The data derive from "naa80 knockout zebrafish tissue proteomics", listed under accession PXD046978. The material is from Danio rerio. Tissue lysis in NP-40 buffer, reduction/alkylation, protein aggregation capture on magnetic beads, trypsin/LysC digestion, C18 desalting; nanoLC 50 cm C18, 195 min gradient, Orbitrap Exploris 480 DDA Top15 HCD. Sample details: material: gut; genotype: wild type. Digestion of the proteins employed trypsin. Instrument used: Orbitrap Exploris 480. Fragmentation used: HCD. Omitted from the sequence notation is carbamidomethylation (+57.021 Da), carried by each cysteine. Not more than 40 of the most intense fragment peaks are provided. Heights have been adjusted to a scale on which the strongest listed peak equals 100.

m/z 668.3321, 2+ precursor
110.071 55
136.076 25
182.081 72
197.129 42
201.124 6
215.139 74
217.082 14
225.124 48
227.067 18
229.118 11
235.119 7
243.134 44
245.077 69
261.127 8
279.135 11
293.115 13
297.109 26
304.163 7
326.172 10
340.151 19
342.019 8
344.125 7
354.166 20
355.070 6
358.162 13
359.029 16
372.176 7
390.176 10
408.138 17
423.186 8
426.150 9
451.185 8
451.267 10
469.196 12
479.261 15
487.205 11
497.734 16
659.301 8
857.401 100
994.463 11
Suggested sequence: DLLHPTPEEER, probability 99%
Modified residues: none
Elemental formula: C57H90N16O21
Monoisotopic mass: 1334.6466 Da
Error: +2.2 ppm
Intensity explained: 27%
From protein: 40S ribosomal protein S27 (rps27.1, Q4VBV2)
Organism: Danio rerio
Order taken from the database: D1-L2, P5-T6, P7-E9, E10-R11
Fragment assignments: y7 857.401, imm H 110.071, y8^2+ 497.734, b4 479.261, b2 229.118, y8 994.463, a4 451.267, y5 659.301, y2 304.163, a2 201.124